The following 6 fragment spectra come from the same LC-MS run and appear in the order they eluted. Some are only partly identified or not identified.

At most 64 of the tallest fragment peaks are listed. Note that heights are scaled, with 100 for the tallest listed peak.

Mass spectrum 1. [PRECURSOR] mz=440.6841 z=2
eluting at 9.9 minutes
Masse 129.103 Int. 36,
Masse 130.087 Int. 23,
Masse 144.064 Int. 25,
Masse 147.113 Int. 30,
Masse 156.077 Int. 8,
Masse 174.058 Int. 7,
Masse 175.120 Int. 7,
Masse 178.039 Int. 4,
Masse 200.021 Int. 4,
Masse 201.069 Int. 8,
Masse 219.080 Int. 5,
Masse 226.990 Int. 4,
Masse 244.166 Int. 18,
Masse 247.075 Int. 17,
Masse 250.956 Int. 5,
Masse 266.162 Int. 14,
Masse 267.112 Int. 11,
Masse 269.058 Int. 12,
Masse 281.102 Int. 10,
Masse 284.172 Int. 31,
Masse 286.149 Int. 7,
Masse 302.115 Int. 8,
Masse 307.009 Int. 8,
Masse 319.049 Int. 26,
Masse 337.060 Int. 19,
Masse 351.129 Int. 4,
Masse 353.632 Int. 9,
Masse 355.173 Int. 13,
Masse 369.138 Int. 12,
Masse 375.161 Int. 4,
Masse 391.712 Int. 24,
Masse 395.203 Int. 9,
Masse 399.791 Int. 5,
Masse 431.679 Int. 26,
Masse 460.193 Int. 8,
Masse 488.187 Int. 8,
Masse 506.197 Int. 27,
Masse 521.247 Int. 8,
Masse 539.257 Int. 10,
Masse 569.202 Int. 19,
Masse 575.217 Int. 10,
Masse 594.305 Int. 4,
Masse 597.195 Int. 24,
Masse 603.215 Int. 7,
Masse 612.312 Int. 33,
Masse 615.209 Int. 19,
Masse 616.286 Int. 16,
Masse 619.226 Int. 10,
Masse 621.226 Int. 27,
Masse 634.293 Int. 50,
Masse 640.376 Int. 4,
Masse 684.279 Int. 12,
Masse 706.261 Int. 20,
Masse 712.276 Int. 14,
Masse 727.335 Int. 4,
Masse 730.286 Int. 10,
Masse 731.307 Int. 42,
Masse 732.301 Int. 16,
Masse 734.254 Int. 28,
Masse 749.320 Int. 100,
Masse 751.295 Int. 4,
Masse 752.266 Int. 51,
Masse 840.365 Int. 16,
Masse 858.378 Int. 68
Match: MDAQEHK + a sodium ion in place of a proton (+21.982 Da) (site open) [fairly high, 90%]
Organism: Homo sapiens
Fragment assignments:
Masse 129.103 Int. 36 y(1)-H2O,
Masse 130.087 Int. 23 y(1)-NH3,
Masse 144.064 Int. 25 unknown,
Masse 147.113 Int. 30 y(1),
Masse 156.077 Int. 8 unknown,
Masse 174.058 Int. 7 unknown,
Masse 175.120 Int. 7 unknown,
Masse 178.039 Int. 4 unknown,
Masse 200.021 Int. 4 unknown,
Masse 201.069 Int. 8 unknown,
Masse 219.080 Int. 5 unknown,
Masse 226.990 Int. 4 unknown,
Masse 244.166 Int. 18 unknown,
Masse 247.075 Int. 17 unknown,
Masse 250.956 Int. 5 unknown,
Masse 266.162 Int. 14 y(2)-H2O,
Masse 267.112 Int. 11 unknown,
Masse 269.058 Int. 12 b(2),
Masse 281.102 Int. 10 unknown,
Masse 284.172 Int. 31 y(2),
Masse 286.149 Int. 7 unknown,
Masse 302.115 Int. 8 unknown,
Masse 307.009 Int. 8 unknown,
Masse 319.049 Int. 26 unknown,
Masse 337.060 Int. 19 unknown,
Masse 351.129 Int. 4 unknown,
Masse 353.632 Int. 9 unknown,
Masse 355.173 Int. 13 unknown,
Masse 369.138 Int. 12 unknown,
Masse 375.161 Int. 4 y(6) 2+,
Masse 391.712 Int. 24 unknown,
Masse 395.203 Int. 9 y(3)-H2O,
Masse 399.791 Int. 5 unknown,
Masse 431.679 Int. 26 p-H2O 2+,
Masse 460.193 Int. 8 unknown,
Masse 488.187 Int. 8 unknown,
Masse 506.197 Int. 27 unknown,
Masse 521.247 Int. 8 unknown,
Masse 539.257 Int. 10 unknown,
Masse 569.202 Int. 19 a(5),
Masse 575.217 Int. 10 unknown,
Masse 594.305 Int. 4 y(5)-H2O,
Masse 597.195 Int. 24 b(5),
Masse 603.215 Int. 7 unknown,
Masse 612.312 Int. 33 y(5),
Masse 615.209 Int. 19 unknown,
Masse 616.286 Int. 16 unknown,
Masse 619.226 Int. 10 unknown,
Masse 621.226 Int. 27 unknown,
Masse 634.293 Int. 50 unknown,
Masse 640.376 Int. 4 unknown,
Masse 684.279 Int. 12 unknown,
Masse 706.261 Int. 20 a(6),
Masse 712.276 Int. 14 unknown,
Masse 727.335 Int. 4 unknown,
Masse 730.286 Int. 10 unknown,
Masse 731.307 Int. 42 y(6)-H2O,
Masse 732.301 Int. 16 y(6)-NH3,
Masse 734.254 Int. 28 b(6),
Masse 749.320 Int. 100 y(6),
Masse 751.295 Int. 4 unknown,
Masse 752.266 Int. 51 unknown,
Masse 840.365 Int. 16 unknown,
Masse 858.378 Int. 68 unknown

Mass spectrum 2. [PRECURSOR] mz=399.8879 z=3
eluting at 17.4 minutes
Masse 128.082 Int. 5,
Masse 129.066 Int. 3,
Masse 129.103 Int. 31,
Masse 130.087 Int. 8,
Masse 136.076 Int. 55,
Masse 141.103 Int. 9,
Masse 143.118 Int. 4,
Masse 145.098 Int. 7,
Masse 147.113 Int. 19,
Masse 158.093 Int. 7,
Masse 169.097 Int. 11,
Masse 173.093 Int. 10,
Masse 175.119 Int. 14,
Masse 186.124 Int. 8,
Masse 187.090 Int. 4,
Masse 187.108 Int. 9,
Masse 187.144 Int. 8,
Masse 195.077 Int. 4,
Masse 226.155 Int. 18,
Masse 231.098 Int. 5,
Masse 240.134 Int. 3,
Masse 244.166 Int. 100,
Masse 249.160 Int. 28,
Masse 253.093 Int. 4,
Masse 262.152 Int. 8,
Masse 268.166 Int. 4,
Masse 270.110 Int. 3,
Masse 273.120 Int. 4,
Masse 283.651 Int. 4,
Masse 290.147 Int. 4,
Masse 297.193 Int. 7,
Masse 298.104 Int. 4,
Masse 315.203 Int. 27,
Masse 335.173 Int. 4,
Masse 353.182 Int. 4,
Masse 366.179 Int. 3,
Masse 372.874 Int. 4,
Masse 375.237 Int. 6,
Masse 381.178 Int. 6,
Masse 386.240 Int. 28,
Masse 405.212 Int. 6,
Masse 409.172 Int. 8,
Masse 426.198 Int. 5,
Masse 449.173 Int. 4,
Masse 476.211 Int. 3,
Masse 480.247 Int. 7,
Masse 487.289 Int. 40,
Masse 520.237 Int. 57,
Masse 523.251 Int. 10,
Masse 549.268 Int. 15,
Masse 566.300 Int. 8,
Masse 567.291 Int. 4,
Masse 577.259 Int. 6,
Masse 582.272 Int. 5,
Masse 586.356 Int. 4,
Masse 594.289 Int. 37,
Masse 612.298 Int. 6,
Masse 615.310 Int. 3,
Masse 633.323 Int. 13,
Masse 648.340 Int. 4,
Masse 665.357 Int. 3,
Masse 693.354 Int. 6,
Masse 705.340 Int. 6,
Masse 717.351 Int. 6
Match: (cam)-EEKPAVTAAPK [low, 40%]; EE(cam)KPAVTAAPK [very low, 15%]; E(cam)EKPAVTAAPK [very low, 10%]
Same sequence; the site is what is uncertain.
Fragment assignments for the leading candidate:
Masse 128.082 Int. 5 unknown,
Masse 129.066 Int. 3 unknown,
Masse 129.103 Int. 31 y(1)-H2O,
Masse 130.087 Int. 8 y(1)-NH3,
Masse 136.076 Int. 55 unknown,
Masse 141.103 Int. 9 unknown,
Masse 143.118 Int. 4 unknown,
Masse 145.098 Int. 7 unknown,
Masse 147.113 Int. 19 y(1),
Masse 158.093 Int. 7 unknown,
Masse 169.097 Int. 11 unknown,
Masse 173.093 Int. 10 unknown,
Masse 175.119 Int. 14 unknown,
Masse 186.124 Int. 8 unknown,
Masse 187.090 Int. 4 unknown,
Masse 187.108 Int. 9 unknown,
Masse 187.144 Int. 8 unknown,
Masse 195.077 Int. 4 unknown,
Masse 226.155 Int. 18 y(2)-H2O,
Masse 231.098 Int. 5 unknown,
Masse 240.134 Int. 3 int. AAP,
Masse 244.166 Int. 100 y(2),
Masse 249.160 Int. 28 unknown,
Masse 253.093 Int. 4 unknown,
Masse 262.152 Int. 8 unknown,
Masse 268.166 Int. 4 int. PAV,
Masse 270.110 Int. 3 unknown,
Masse 273.120 Int. 4 unknown,
Masse 283.651 Int. 4 unknown,
Masse 290.147 Int. 4 unknown,
Masse 297.193 Int. 7 y(3)-H2O,
Masse 298.104 Int. 4 b(2)-H2O,
Masse 315.203 Int. 27 y(3),
Masse 335.173 Int. 4 unknown,
Masse 353.182 Int. 4 unknown,
Masse 366.179 Int. 3 unknown,
Masse 372.874 Int. 4 unknown,
Masse 375.237 Int. 6 unknown,
Masse 381.178 Int. 6 unknown,
Masse 386.240 Int. 28 y(4),
Masse 405.212 Int. 6 unknown,
Masse 409.172 Int. 8 unknown,
Masse 426.198 Int. 5 b(3)-H2O,
Masse 449.173 Int. 4 unknown,
Masse 476.211 Int. 3 unknown,
Masse 480.247 Int. 7 unknown,
Masse 487.289 Int. 40 y(5),
Masse 520.237 Int. 57 unknown,
Masse 523.251 Int. 10 b(4)-H2O,
Masse 549.268 Int. 15 unknown,
Masse 566.300 Int. 8 unknown,
Masse 567.291 Int. 4 unknown,
Masse 577.259 Int. 6 unknown,
Masse 582.272 Int. 5 unknown,
Masse 586.356 Int. 4 y(6),
Masse 594.289 Int. 37 b(5)-H2O,
Masse 612.298 Int. 6 b(5),
Masse 615.310 Int. 3 unknown,
Masse 633.323 Int. 13 unknown,
Masse 648.340 Int. 4 unknown,
Masse 665.357 Int. 3 unknown,
Masse 693.354 Int. 6 b(6)-H2O,
Masse 705.340 Int. 6 unknown,
Masse 717.351 Int. 6 unknown

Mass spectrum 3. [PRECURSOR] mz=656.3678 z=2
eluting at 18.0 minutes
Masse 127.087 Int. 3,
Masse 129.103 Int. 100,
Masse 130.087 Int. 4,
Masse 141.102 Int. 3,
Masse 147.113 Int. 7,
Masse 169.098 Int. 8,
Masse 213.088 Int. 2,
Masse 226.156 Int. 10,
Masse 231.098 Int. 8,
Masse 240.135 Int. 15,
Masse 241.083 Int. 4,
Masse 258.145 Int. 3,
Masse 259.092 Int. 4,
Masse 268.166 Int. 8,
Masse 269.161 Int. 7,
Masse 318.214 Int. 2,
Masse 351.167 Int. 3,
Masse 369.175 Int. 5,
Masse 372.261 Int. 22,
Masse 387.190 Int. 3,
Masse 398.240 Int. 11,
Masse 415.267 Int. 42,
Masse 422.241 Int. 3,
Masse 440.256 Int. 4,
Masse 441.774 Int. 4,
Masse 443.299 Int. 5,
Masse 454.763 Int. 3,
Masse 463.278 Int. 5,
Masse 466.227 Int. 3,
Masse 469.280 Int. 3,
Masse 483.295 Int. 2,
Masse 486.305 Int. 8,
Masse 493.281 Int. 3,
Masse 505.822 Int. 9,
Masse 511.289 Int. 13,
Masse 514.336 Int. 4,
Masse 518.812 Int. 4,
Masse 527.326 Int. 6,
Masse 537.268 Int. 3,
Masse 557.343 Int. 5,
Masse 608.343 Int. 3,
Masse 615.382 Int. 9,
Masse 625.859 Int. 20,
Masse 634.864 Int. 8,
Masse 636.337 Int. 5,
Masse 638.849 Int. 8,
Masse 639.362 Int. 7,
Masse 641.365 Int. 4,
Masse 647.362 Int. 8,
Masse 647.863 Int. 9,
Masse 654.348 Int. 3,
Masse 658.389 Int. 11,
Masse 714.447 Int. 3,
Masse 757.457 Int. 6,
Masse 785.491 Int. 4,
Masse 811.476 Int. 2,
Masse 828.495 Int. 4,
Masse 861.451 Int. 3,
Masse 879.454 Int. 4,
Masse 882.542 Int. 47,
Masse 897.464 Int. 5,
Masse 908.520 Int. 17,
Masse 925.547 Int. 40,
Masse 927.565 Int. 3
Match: EEKPAVTAAPK(carb)K [fairly high, 90%]
PTMs: carbamylation on K11
Elemental formula: C57H98N16O19
Monoisotopic mass: 1310.7194 Da
Organism: Homo sapiens
Fragment assignments:
Masse 127.087 Int. 3 unknown,
Masse 129.103 Int. 100 y(1)-H2O,
Masse 130.087 Int. 4 y(1)-NH3,
Masse 141.102 Int. 3 int. PA-CO,
Masse 147.113 Int. 7 y(1),
Masse 169.098 Int. 8 int. PA,
Masse 213.088 Int. 2 unknown,
Masse 226.156 Int. 10 int. KP,
Masse 231.098 Int. 8 a(2),
Masse 240.135 Int. 15 int. AAP,
Masse 241.083 Int. 4 b(2)-H2O,
Masse 258.145 Int. 3 int. EK,
Masse 259.092 Int. 4 b(2),
Masse 268.166 Int. 8 int. PAV,
Masse 269.161 Int. 7 int. PK(carb),
Masse 318.214 Int. 2 y(2),
Masse 351.167 Int. 3 unknown,
Masse 369.175 Int. 5 b(3)-H2O,
Masse 372.261 Int. 22 unknown,
Masse 387.190 Int. 3 b(3),
Masse 398.240 Int. 11 y(3)-NH3,
Masse 415.267 Int. 42 y(3),
Masse 422.241 Int. 3 unknown,
Masse 440.256 Int. 4 unknown,
Masse 441.774 Int. 4 unknown,
Masse 443.299 Int. 5 unknown,
Masse 454.763 Int. 3 y(9)-NH3 2+,
Masse 463.278 Int. 5 y(9) 2+,
Masse 466.227 Int. 3 b(4)-H2O,
Masse 469.280 Int. 3 y(4)-NH3,
Masse 483.295 Int. 2 unknown,
Masse 486.305 Int. 8 y(4),
Masse 493.281 Int. 3 unknown,
Masse 505.822 Int. 9 unknown,
Masse 511.289 Int. 13 int. PAVTAA,
Masse 514.336 Int. 4 unknown,
Masse 518.812 Int. 4 y(10)-NH3 2+,
Masse 527.326 Int. 6 y(10) 2+,
Masse 537.268 Int. 3 b(5)-H2O,
Masse 557.343 Int. 5 y(5),
Masse 608.343 Int. 3 unknown,
Masse 615.382 Int. 9 unknown,
Masse 625.859 Int. 20 unknown,
Masse 634.864 Int. 8 unknown,
Masse 636.337 Int. 5 b(6)-H2O,
Masse 638.849 Int. 8 unknown,
Masse 639.362 Int. 7 unknown,
Masse 641.365 Int. 4 y(6)-NH3,
Masse 647.362 Int. 8 p-H2O 2+,
Masse 647.863 Int. 9 p-NH3 2+,
Masse 654.348 Int. 3 b(6),
Masse 658.389 Int. 11 y(6),
Masse 714.447 Int. 3 unknown,
Masse 757.457 Int. 6 y(7),
Masse 785.491 Int. 4 unknown,
Masse 811.476 Int. 2 y(8)-NH3,
Masse 828.495 Int. 4 y(8),
Masse 861.451 Int. 3 unknown,
Masse 879.454 Int. 4 b(9)-H2O,
Masse 882.542 Int. 47 unknown,
Masse 897.464 Int. 5 b(9),
Masse 908.520 Int. 17 y(9)-NH3,
Masse 925.547 Int. 40 y(9),
Masse 927.565 Int. 3 unknown

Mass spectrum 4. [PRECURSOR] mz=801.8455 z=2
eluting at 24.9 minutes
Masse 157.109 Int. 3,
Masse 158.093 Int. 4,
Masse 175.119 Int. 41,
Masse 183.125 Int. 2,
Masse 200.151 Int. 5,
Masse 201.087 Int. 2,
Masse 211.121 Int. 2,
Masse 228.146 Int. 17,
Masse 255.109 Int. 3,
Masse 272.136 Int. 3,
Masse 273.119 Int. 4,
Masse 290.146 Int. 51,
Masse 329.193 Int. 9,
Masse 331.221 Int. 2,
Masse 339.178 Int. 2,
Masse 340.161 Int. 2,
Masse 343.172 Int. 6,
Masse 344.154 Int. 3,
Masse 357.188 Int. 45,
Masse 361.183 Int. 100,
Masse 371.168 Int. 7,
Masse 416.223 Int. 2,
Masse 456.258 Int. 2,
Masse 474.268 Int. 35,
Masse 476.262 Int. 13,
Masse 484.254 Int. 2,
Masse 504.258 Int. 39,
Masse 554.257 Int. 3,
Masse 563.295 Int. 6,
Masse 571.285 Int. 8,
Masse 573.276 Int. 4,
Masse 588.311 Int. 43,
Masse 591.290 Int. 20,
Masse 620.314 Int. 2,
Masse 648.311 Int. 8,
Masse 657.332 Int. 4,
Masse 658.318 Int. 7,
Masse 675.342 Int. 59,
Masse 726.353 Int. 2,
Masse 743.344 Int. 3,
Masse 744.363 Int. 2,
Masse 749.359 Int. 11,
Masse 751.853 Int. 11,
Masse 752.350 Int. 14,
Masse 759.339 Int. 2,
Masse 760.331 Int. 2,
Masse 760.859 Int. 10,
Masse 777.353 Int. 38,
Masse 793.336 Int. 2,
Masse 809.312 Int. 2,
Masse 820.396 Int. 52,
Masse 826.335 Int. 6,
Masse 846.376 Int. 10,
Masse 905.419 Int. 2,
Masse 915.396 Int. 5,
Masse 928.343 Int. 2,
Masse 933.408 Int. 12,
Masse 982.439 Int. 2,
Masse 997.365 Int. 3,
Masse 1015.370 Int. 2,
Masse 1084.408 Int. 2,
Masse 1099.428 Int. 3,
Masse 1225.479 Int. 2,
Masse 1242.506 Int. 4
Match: RAEFSGEC(triox)SNLADR [fairly high, 90%]
PTMs: trioxidation on C8
Elemental formula: C62H99N21O27S
Monoisotopic mass: 1601.6740 Da
Organism: Homo sapiens
Fragment assignments:
Masse 157.109 Int. 3 y(1)-H2O,
Masse 158.093 Int. 4 y(1)-NH3,
Masse 175.119 Int. 41 y(1),
Masse 183.125 Int. 2 unknown,
Masse 200.151 Int. 5 a(2),
Masse 201.087 Int. 2 int. AE,
Masse 211.121 Int. 2 b(2)-NH3,
Masse 228.146 Int. 17 b(2),
Masse 255.109 Int. 3 unknown,
Masse 272.136 Int. 3 y(2)-H2O,
Masse 273.119 Int. 4 y(2)-NH3,
Masse 290.146 Int. 51 y(2),
Masse 329.193 Int. 9 a(3),
Masse 331.221 Int. 2 unknown,
Masse 339.178 Int. 2 b(3)-H2O,
Masse 340.161 Int. 2 b(3)-NH3,
Masse 343.172 Int. 6 y(3)-H2O,
Masse 344.154 Int. 3 y(3)-NH3,
Masse 357.188 Int. 45 b(3),
Masse 361.183 Int. 100 y(3),
Masse 371.168 Int. 7 unknown,
Masse 416.223 Int. 2 unknown,
Masse 456.258 Int. 2 y(4)-H2O,
Masse 474.268 Int. 35 y(4),
Masse 476.262 Int. 13 a(4),
Masse 484.254 Int. 2 unknown,
Masse 504.258 Int. 39 b(4),
Masse 554.257 Int. 3 unknown,
Masse 563.295 Int. 6 a(5),
Masse 571.285 Int. 8 y(5)-NH3,
Masse 573.276 Int. 4 b(5)-H2O,
Masse 588.311 Int. 43 y(5),
Masse 591.290 Int. 20 b(5),
Masse 620.314 Int. 2 a(6),
Masse 648.311 Int. 8 b(6),
Masse 657.332 Int. 4 y(6)-H2O,
Masse 658.318 Int. 7 y(6)-NH3,
Masse 675.342 Int. 59 y(6),
Masse 726.353 Int. 2 unknown,
Masse 743.344 Int. 3 unknown,
Masse 744.363 Int. 2 unknown,
Masse 749.359 Int. 11 a(7),
Masse 751.853 Int. 11 unknown,
Masse 752.350 Int. 14 unknown,
Masse 759.339 Int. 2 b(7)-H2O,
Masse 760.331 Int. 2 b(7)-NH3,
Masse 760.859 Int. 10 unknown,
Masse 777.353 Int. 38 b(7),
Masse 793.336 Int. 2 p-NH3 2+,
Masse 809.312 Int. 2 y(7)-NH3,
Masse 820.396 Int. 52 unknown,
Masse 826.335 Int. 6 y(7),
Masse 846.376 Int. 10 unknown,
Masse 905.419 Int. 2 unknown,
Masse 915.396 Int. 5 unknown,
Masse 928.343 Int. 2 b(8),
Masse 933.408 Int. 12 unknown,
Masse 982.439 Int. 2 unknown,
Masse 997.365 Int. 3 b(9)-H2O,
Masse 1015.370 Int. 2 unknown,
Masse 1084.408 Int. 2 unknown,
Masse 1099.428 Int. 3 y(10),
Masse 1225.479 Int. 2 b(11)-NH3,
Masse 1242.506 Int. 4 b(11)

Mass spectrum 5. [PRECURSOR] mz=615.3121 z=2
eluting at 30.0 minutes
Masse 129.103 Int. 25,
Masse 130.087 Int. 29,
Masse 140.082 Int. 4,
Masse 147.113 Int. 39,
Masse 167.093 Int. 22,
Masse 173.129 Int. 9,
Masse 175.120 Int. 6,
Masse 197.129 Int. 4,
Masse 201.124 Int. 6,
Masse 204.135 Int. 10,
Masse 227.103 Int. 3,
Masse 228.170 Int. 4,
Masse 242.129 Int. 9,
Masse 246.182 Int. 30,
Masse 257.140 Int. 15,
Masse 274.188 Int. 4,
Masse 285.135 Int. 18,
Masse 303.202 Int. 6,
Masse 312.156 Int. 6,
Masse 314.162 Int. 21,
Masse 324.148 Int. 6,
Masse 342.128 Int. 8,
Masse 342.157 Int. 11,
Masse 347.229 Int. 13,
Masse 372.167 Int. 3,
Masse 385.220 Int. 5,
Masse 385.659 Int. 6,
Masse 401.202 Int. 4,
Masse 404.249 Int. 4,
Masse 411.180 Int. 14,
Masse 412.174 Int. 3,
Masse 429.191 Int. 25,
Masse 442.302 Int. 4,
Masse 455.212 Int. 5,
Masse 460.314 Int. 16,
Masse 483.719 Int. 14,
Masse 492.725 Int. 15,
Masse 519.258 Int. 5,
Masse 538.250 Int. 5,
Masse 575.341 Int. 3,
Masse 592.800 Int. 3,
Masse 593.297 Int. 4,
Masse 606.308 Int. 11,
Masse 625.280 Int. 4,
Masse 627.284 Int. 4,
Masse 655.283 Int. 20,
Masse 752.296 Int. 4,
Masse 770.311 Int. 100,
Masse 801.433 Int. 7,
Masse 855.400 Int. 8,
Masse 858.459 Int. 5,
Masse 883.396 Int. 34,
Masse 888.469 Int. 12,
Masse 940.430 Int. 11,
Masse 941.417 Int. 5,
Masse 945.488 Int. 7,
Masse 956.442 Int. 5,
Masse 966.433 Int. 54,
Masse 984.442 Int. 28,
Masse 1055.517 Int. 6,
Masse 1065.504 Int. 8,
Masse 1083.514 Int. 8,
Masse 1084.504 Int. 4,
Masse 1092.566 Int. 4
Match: (cam)-HFSPEDLTVK [low, 40%]; H(cam)FSPEDLTVK [very low, 25%]
Same sequence; the site is what is uncertain.
Fragment assignments for the leading candidate:
Masse 129.103 Int. 25 y(1)-H2O,
Masse 130.087 Int. 29 y(1)-NH3,
Masse 140.082 Int. 4 unknown,
Masse 147.113 Int. 39 y(1),
Masse 167.093 Int. 22 a(1),
Masse 173.129 Int. 9 int. TV-CO,
Masse 175.120 Int. 6 unknown,
Masse 197.129 Int. 4 unknown,
Masse 201.124 Int. 6 int. TV,
Masse 204.135 Int. 10 unknown,
Masse 227.103 Int. 3 int. PE,
Masse 228.170 Int. 4 y(2)-H2O,
Masse 242.129 Int. 9 unknown,
Masse 246.182 Int. 30 y(2),
Masse 257.140 Int. 15 unknown,
Masse 274.188 Int. 4 unknown,
Masse 285.135 Int. 18 unknown,
Masse 303.202 Int. 6 unknown,
Masse 312.156 Int. 6 unknown,
Masse 314.162 Int. 21 a(2),
Masse 324.148 Int. 6 b(2)-H2O,
Masse 342.128 Int. 8 int. PED,
Masse 342.157 Int. 11 b(2),
Masse 347.229 Int. 13 y(3),
Masse 372.167 Int. 3 unknown,
Masse 385.220 Int. 5 unknown,
Masse 385.659 Int. 6 b(6) 2+,
Masse 401.202 Int. 4 unknown,
Masse 404.249 Int. 4 unknown,
Masse 411.180 Int. 14 b(3)-H2O,
Masse 412.174 Int. 3 unknown,
Masse 429.191 Int. 25 b(3),
Masse 442.302 Int. 4 y(4)-H2O,
Masse 455.212 Int. 5 int. PEDL,
Masse 460.314 Int. 16 y(4),
Masse 483.719 Int. 14 b(8)-H2O 2+,
Masse 492.725 Int. 15 b(8) 2+,
Masse 519.258 Int. 5 unknown,
Masse 538.250 Int. 5 unknown,
Masse 575.341 Int. 3 y(5),
Masse 592.800 Int. 3 unknown,
Masse 593.297 Int. 4 unknown,
Masse 606.308 Int. 11 p-H2O 2+,
Masse 625.280 Int. 4 unknown,
Masse 627.284 Int. 4 unknown,
Masse 655.283 Int. 20 b(5),
Masse 752.296 Int. 4 b(6)-H2O,
Masse 770.311 Int. 100 b(6),
Masse 801.433 Int. 7 y(7),
Masse 855.400 Int. 8 a(7),
Masse 858.459 Int. 5 unknown,
Masse 883.396 Int. 34 b(7),
Masse 888.469 Int. 12 y(8),
Masse 940.430 Int. 11 unknown,
Masse 941.417 Int. 5 unknown,
Masse 945.488 Int. 7 unknown,
Masse 956.442 Int. 5 unknown,
Masse 966.433 Int. 54 b(8)-H2O,
Masse 984.442 Int. 28 b(8),
Masse 1055.517 Int. 6 a(9),
Masse 1065.504 Int. 8 b(9)-H2O,
Masse 1083.514 Int. 8 b(9),
Masse 1084.504 Int. 4 unknown,
Masse 1092.566 Int. 4 unknown

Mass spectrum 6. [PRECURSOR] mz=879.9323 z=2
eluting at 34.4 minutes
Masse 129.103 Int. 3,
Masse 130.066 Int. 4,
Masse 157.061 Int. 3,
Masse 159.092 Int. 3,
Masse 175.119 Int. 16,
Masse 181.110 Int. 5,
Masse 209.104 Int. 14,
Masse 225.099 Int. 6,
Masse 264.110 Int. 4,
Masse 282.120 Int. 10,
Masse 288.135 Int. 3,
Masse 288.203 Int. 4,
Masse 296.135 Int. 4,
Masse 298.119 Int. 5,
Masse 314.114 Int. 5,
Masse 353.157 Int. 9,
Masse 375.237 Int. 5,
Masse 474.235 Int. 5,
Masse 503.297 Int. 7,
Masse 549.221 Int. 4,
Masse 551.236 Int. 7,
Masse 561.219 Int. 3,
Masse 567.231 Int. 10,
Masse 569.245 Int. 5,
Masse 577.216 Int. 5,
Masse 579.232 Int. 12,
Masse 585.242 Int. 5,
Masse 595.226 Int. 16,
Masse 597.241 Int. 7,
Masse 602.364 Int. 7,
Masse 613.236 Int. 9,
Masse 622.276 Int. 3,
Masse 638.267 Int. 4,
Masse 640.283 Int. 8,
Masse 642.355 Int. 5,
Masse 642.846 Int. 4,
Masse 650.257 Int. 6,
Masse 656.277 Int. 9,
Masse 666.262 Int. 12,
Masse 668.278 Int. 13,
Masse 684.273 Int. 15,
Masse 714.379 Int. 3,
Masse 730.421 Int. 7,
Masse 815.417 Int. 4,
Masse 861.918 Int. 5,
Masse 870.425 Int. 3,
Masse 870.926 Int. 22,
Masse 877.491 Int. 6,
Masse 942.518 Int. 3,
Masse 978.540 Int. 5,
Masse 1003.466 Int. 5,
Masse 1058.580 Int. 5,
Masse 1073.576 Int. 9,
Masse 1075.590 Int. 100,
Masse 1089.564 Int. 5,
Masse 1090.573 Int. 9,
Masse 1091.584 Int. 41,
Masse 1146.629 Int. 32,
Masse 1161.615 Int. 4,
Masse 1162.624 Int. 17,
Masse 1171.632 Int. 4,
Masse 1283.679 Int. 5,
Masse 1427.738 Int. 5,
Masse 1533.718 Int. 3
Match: EW(ox)GSHAPTFQVQSIR [medium, 75%]
Fragment assignments:
Masse 129.103 Int. 3 unknown,
Masse 130.066 Int. 4 unknown,
Masse 157.061 Int. 3 unknown,
Masse 159.092 Int. 3 W immonium,
Masse 175.119 Int. 16 y(1),
Masse 181.110 Int. 5 int. HA-CO,
Masse 209.104 Int. 14 int. HA,
Masse 225.099 Int. 6 int. SH,
Masse 264.110 Int. 4 int. GSH-H2O,
Masse 282.120 Int. 10 int. GSH,
Masse 288.135 Int. 3 unknown,
Masse 288.203 Int. 4 y(2),
Masse 296.135 Int. 4 int. SHA,
Masse 298.119 Int. 5 unknown,
Masse 314.114 Int. 5 b(2)-H2O,
Masse 353.157 Int. 9 int. GSHA,
Masse 375.237 Int. 5 y(3),
Masse 474.235 Int. 5 int. PTFQ,
Masse 503.297 Int. 7 y(4),
Masse 549.221 Int. 4 unknown,
Masse 551.236 Int. 7 unknown,
Masse 561.219 Int. 3 unknown,
Masse 567.231 Int. 10 unknown,
Masse 569.245 Int. 5 unknown,
Masse 577.216 Int. 5 unknown,
Masse 579.232 Int. 12 unknown,
Masse 585.242 Int. 5 a(5),
Masse 595.226 Int. 16 b(5)-H2O,
Masse 597.241 Int. 7 unknown,
Masse 602.364 Int. 7 y(5),
Masse 613.236 Int. 9 b(5),
Masse 622.276 Int. 3 unknown,
Masse 638.267 Int. 4 unknown,
Masse 640.283 Int. 8 unknown,
Masse 642.355 Int. 5 y(11) 2+,
Masse 642.846 Int. 4 unknown,
Masse 650.257 Int. 6 unknown,
Masse 656.277 Int. 9 a(6),
Masse 666.262 Int. 12 b(6)-H2O,
Masse 668.278 Int. 13 unknown,
Masse 684.273 Int. 15 b(6),
Masse 714.379 Int. 3 y(13) 2+,
Masse 730.421 Int. 7 y(6),
Masse 815.417 Int. 4 y(14) 2+,
Masse 861.918 Int. 5 unknown,
Masse 870.425 Int. 3 unknown,
Masse 870.926 Int. 22 p-H2O 2+,
Masse 877.491 Int. 6 y(7),
Masse 942.518 Int. 3 unknown,
Masse 978.540 Int. 5 y(8),
Masse 1003.466 Int. 5 unknown,
Masse 1058.580 Int. 5 y(9)-NH3,
Masse 1073.576 Int. 9 unknown,
Masse 1075.590 Int. 100 y(9),
Masse 1089.564 Int. 5 unknown,
Masse 1090.573 Int. 9 unknown,
Masse 1091.584 Int. 41 unknown,
Masse 1146.629 Int. 32 y(10),
Masse 1161.615 Int. 4 unknown,
Masse 1162.624 Int. 17 unknown,
Masse 1171.632 Int. 4 unknown,
Masse 1283.679 Int. 5 y(11),
Masse 1427.738 Int. 5 y(13),
Masse 1533.718 Int. 3 unknown

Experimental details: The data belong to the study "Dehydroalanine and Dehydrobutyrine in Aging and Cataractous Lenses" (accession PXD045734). Source organism: Homo sapiens. The study quantifies dehydroalanine and dehydrobutyrine modifications on human lens proteins as a function of donor age and age-related nuclear cataract. Lenses from donors of different age groups, with or without cataract, were dissected into regions and fractionated by solubility before label-free proteomics. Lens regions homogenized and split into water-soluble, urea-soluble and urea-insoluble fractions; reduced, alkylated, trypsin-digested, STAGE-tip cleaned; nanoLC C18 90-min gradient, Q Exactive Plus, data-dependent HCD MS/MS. Conditions of this sample: material: lens fiber cells; extract: urea-insoluble fraction. Peptides were generated by digestion with trypsin. Which fragmentation method? HCD.